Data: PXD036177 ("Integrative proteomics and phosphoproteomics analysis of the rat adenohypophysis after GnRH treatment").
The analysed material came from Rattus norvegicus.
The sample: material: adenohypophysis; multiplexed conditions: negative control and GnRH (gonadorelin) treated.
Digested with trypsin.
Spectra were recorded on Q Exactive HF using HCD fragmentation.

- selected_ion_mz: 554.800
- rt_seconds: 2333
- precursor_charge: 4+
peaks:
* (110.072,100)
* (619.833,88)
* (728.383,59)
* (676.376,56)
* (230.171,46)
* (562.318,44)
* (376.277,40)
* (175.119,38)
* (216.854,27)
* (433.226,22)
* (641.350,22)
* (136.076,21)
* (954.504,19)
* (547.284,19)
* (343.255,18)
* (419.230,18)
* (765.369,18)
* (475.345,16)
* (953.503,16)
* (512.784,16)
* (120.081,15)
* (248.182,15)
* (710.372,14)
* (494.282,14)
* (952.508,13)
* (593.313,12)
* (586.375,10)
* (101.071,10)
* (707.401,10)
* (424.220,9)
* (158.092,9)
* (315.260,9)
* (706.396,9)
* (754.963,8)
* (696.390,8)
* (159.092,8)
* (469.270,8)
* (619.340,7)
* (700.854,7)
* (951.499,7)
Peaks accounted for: none
ID: unknown